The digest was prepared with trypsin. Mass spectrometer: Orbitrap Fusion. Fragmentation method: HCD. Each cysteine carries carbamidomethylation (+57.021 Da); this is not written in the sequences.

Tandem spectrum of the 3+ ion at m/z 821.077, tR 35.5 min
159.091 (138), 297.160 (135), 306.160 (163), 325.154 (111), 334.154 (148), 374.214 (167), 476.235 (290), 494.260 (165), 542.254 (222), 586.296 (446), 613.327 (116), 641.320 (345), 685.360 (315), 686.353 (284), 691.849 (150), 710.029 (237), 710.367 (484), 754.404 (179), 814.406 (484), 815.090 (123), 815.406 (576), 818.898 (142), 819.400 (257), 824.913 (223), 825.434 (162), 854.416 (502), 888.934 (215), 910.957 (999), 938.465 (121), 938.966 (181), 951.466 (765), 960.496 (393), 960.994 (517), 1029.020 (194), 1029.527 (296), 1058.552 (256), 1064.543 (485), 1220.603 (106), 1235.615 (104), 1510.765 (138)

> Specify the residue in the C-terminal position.
R (arginine).

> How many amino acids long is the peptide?
Its length is 21 residues.

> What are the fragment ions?
y3 374.214, y5 586.296, y6 685.360, y7 814.406, y8 951.466, y8(2+) 476.235, y9 1064.543, y14(2+) 818.898, y15(2+) 854.416, y16(2+) 910.957, y17(2+) 960.496, y18(2+) 1029.020, y18(3+) 686.353, y19(3+) 710.029, b2 334.154, b4 542.254, b5 641.320, b6 754.404, b7 825.434, b13 1510.765, b15(2+) 888.934, b16(2+) 938.465, a2 306.160, a5 613.327, precursor-NH3(3+) 815.406, imm(W) 159.091, y19(3+)+i 710.367, y14(2+)+i 819.400, b16(2+)+i 938.966, y17(2+)+i 960.994, y18(2+)+i 1029.527

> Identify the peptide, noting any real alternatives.
  WFAHVLASQGNWIHEVPDQAR (prob. 0.99)